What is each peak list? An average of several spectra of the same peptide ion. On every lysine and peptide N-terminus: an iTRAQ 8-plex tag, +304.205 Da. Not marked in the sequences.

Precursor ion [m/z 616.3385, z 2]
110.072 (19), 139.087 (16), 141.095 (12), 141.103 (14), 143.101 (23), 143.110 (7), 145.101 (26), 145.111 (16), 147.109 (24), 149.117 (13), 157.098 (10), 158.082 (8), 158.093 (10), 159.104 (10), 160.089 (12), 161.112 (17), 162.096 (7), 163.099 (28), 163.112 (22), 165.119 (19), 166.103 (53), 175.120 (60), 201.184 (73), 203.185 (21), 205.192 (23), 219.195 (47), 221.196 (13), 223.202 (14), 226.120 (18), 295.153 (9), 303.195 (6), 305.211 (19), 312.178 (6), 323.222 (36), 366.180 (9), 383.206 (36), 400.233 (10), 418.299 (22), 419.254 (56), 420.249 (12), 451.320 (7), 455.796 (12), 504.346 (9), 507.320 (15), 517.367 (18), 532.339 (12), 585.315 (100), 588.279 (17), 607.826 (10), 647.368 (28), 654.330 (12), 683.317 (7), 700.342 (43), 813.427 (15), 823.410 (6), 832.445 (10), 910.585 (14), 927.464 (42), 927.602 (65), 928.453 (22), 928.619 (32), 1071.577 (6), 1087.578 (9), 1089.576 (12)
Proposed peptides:
* NIN[Deamidated]GGAPQR, probability 0.99
Mods: deamidation on N3
Calculated monoisotopic mass: 1230.6624 Da
Intensity explained: 32%
Organism: Escherichia coli
Residues whose order the peaks leave open: G4-A6, P7-Q8
Identified fragments: 585.315: y6, 175.120: y1, 419.254: b1, 700.342: y7, 383.206: y3-NH3, 647.368: b3, 305.211: intact tag, 226.120: int(GAP), 813.427: y8, 532.339: b2, 832.445: b6, 400.233: y3, 607.826: prec-NH3^2, 158.093: y1-NH3, 504.346: a2, 683.317: y7-NH3

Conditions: Sample source (organism): Escherichia coli. Fragmentation type: HCD.